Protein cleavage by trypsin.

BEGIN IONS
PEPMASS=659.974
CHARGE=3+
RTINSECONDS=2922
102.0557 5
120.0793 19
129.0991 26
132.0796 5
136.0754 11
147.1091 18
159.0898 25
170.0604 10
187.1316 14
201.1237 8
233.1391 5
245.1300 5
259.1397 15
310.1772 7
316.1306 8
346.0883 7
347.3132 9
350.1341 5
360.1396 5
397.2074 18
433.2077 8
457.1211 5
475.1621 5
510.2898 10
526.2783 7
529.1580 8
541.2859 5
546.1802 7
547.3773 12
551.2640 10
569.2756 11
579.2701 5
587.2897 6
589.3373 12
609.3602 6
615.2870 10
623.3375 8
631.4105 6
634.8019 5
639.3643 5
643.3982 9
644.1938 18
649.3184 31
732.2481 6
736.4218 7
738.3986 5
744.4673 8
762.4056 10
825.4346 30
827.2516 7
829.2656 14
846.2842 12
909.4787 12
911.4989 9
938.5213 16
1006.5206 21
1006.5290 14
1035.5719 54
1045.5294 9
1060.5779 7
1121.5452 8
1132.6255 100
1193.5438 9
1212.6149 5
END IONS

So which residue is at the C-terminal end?
Lysine, written K.

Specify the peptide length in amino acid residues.
17 residues in total.

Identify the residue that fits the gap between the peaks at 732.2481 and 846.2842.
Subtraction gives 114.0361, which matches the residue mass of asparagine (N) (114.0429).

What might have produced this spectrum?
WEDDDANPPLSEVISYK, probability 0.99

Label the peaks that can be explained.
310.1772 y2 | 397.2074 y3 | 510.2898 y4 | 609.3602 y5 | 738.3986 y6 | 825.4346 y7 | 938.5213 y8 | 1035.5719 y9 | 1132.6255 y10 | 316.1306 b2 | 546.1802 b4 | 732.2481 b6 | 846.2842 b7 | 829.2656 b7-NH3 | 201.1237 int(LS) | 346.0883 int(DDD) | 623.3375 int(PPLSEV) | 102.0557 immonium E | 136.0754 immonium Y | 159.0898 immonium W